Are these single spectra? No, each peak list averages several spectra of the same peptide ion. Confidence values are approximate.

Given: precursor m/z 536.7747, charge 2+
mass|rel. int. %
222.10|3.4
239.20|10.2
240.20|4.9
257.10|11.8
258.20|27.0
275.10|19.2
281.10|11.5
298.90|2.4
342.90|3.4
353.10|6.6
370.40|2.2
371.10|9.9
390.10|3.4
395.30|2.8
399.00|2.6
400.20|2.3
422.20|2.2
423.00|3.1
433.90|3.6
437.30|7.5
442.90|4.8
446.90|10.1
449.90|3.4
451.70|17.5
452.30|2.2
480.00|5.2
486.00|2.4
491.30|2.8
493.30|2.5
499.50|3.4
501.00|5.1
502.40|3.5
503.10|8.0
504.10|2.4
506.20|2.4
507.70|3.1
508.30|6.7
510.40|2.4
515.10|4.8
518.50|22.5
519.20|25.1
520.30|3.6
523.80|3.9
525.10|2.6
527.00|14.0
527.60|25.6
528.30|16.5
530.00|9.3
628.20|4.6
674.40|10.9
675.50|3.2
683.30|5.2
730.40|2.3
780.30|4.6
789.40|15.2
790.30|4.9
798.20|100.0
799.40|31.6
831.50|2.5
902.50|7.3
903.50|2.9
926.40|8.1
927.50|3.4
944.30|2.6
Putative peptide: GLLDHFDQK (0.99)
Elemental formula: C48H73N13O15 | Theoretical neutral mass: 1071.5349 Da | Backbone bonds with an ion: 6 of 8 | Source protein: Importin-alpha re-exporter (kap109, O13671) | Order not shown by the fragments: G1-L2, H5-F6
Peak annotations: 275.10 [y2]; 390.10 [y3]; 674.40 [y5]; 789.40 [y6]; 902.50 [y7]; 451.70 [y7^2]; 683.30 [b6]; 798.20 [b7]; 926.40 [b8]; 257.10 [y2-H2O]; 258.20 [y2-NH3]; 780.30 [b7-H2O]; 527.60 [prec-H2O^2]; 675.50 [y5 M+1]; 790.30 [y6 M+1]; 903.50 [y7 M+1]; 927.50 [b8 M+1]

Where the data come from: This one is from Schizosaccharomyces pombe. Dissociation method: CID. Low-resolution MS/MS; allow 0.5 m/z on fragment masses.